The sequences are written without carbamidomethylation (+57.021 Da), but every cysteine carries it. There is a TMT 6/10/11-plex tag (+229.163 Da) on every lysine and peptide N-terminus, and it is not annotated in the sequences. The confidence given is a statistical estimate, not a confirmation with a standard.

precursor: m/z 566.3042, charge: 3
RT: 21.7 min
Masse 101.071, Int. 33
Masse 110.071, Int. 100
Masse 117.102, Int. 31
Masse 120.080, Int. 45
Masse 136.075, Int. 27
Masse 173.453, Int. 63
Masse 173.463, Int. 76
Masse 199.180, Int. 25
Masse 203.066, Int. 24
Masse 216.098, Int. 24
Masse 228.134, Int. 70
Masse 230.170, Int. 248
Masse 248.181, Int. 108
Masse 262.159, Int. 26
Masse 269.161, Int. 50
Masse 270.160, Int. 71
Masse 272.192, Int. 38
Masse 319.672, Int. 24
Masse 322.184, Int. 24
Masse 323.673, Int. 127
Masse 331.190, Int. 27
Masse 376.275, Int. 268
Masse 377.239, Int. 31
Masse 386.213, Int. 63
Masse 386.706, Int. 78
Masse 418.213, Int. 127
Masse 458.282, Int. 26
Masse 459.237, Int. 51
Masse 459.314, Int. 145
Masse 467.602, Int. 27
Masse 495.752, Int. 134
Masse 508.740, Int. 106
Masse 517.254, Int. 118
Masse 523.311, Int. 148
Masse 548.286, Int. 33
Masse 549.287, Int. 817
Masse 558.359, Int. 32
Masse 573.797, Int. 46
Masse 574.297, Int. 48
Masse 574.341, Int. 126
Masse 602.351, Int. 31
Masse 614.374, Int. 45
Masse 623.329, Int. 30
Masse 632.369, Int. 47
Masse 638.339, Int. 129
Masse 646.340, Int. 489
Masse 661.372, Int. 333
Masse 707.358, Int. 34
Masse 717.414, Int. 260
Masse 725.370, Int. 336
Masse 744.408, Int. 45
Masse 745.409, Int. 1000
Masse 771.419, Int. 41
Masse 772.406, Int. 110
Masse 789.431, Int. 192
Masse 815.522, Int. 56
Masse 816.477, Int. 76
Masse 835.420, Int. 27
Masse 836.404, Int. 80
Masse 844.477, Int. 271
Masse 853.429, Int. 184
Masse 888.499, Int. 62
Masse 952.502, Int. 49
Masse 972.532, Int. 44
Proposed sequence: FGDPVVQSDM(+15.99)K
Estimated probability: 99%
Elemental formula: C69[13C]8H123N15[15N]2O23S; Precursor error: +0.0 ppm; Source protein: Heat shock 70 kDa protein 1A (HSPA1A, P0DMV8); Observed mass: 1695.891 Da; Stretches of unproven order: G2-D3
What each peak is:
  101.071 imm Q
  120.080 imm F
  203.066 internal SD
  216.098 internal QS
  228.134 internal VQ
  230.170 intact tag
  262.159 y2^2+
  319.672 y3^2+
  376.275 y1
  377.239 b1
  418.213 y5-18^2+
  459.314 y2-64
  523.311 y2
  549.287 b3
  574.341 y3-64
  638.339 y3
  646.340 b4
  661.372 y4-64
  707.358 y4-18
  717.414 a5
  725.370 y4
  745.409 b5
  789.431 y5-64
  816.477 a6
  835.420 y5-18
  836.404 y5-17
  844.477 b6
  853.429 y5
  888.499 y6-64
  952.502 y6
  972.532 b7

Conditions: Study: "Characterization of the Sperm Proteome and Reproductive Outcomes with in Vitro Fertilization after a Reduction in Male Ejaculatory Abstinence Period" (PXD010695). Sample from Homo sapiens. Experimental condition: material: sperm from semen; clinical group: normal. For digestion, trypsin was used. Mass spectrometer: Orbitrap Fusion. Fragmentation method: HCD.